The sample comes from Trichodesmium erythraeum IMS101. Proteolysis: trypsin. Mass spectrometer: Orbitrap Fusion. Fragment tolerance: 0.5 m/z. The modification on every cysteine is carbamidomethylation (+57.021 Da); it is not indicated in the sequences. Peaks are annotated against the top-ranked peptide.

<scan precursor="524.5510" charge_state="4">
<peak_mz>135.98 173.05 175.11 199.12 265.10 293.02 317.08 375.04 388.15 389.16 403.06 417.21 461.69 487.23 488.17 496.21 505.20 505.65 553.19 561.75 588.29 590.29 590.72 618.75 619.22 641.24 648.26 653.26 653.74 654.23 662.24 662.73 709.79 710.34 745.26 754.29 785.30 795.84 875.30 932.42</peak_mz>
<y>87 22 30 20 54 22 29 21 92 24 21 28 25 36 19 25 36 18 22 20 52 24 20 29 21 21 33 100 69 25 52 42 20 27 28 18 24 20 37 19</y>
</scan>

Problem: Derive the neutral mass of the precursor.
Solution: The neutral mass is 2094.175 Da, from (m/z − 1.00728) × 4.

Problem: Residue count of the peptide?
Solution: The peptide has 21 residues.

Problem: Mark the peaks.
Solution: 175.11 (y1) | 317.08 (y3) | 375.04 (b10^3) | 388.15 (y4) | 389.16 (y4+i) | 461.69 (b8^2) | 487.23 (y5) | 496.21 (b4-H2O) | 505.20 (b9^2) | 561.75 (b10^2) | 588.29 (y6) | 590.29 (b11^2) | 618.75 (b12^2) | 653.26 (b13-H2O^2) | 662.24 (b13^2) | 709.79 (b14-H2O^2) | 754.29 (b15^2 or y8-H2O) | 785.30 (b7) | 795.84 (b16-H2O^2)

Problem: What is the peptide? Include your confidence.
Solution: RPLFLTGHSLGGSIATVAAAR
How sure: 0.99
Other contenders: none found

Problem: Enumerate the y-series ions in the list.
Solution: y1, y3, y4, y5 and y6.